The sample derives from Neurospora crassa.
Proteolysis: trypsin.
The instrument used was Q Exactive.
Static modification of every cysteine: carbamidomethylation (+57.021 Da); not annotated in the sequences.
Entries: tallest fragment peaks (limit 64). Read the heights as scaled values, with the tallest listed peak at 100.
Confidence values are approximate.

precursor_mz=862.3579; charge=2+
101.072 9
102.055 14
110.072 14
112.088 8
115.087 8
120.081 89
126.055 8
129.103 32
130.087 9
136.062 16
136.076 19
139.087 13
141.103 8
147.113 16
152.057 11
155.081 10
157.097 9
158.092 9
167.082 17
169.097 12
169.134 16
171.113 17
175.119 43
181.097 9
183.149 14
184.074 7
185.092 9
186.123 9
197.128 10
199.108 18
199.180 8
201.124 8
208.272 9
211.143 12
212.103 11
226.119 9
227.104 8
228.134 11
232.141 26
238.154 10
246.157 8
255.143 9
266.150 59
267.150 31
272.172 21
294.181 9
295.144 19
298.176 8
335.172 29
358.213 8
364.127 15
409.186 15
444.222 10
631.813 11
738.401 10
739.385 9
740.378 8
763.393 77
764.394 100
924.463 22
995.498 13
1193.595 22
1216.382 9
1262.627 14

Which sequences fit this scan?
#1 S(ph)PVS(ph)PTAGEFTFAPR 0.98

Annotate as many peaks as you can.
102.06 → immonium E
112.09 → immonium R-NH3
120.08 → immonium F
158.09 → y1-NH3+
167.08 → b2-H3PO4+
175.12 → y1+
255.14 → y2-NH3+
266.15 → b3-H3PO4+
272.17 → y2+
364.13 → b3+
631.81 → y12-H3PO4++
738.40 → y6+
924.46 → y8+
995.50 → y9+
1193.60 → y11+
1262.63 → y12-H3PO4+

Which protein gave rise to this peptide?
Uncharacterized protein (NCU00521, Q7SCL6), residues 130 to 144.

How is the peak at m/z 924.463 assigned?
The ion at m/z 924.463 is y8+, corresponding to the last 8 residues (GEFTFAPR), charge 1+.

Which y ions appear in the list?
y1, y2, y6, y8, y9 and y11.